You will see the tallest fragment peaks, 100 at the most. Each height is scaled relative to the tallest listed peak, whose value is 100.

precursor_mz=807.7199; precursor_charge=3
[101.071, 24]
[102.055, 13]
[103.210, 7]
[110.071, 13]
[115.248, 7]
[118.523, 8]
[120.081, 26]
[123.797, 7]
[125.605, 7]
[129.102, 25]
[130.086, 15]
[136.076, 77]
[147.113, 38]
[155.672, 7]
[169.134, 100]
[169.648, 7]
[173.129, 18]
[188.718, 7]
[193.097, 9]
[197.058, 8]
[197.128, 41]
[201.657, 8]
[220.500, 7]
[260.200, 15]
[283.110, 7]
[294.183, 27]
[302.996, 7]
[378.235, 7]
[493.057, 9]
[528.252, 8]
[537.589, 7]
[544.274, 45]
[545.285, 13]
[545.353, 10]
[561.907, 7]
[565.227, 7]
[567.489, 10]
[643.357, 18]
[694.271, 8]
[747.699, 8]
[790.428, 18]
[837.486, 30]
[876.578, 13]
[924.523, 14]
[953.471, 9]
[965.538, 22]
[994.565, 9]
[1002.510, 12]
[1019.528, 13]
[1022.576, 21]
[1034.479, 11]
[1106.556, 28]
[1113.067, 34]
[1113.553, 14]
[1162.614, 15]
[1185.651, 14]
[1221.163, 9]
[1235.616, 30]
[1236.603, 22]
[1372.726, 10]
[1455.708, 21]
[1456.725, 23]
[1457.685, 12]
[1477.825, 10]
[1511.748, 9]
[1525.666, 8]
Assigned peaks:
| m/z | ion |
|---|---|
| 101.071 | imm(Q) |
| 102.055 | imm(E) |
| 120.081 | imm(F) |
| 129.102 | y1-H2O |
| 130.086 | y1-NH3 |
| 136.076 | imm(Y) |
| 147.113 | y1 |
| 169.134 | a2 |
| 197.128 | b2 |
| 294.183 | y2 |
| 528.252 | internal QNRE |
| 544.274 | y4 |
| 643.357 | y5 |
| 790.428 | y6 |
Candidates:
1. PVQNRELQGYESNDFVSYFK at M+1 [more likely than not, 65%]
2. PVQNRELQGYESN[Deamidated]DFVSYFK [less likely, 5%]
3. PVQN[Deamidated]RELQGYESNDFVSYFK [less likely, 5%]
4. PVQNRELQ[Deamidated]GYESNDFVSYFK [less likely, 5%]
Protein: Scinderin (SCIN, Q9Y6U3); Residues: 93-112

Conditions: Material from Homo sapiens was analysed. Proteolytic enzyme: trypsin. Peptide fragmentation: HCD.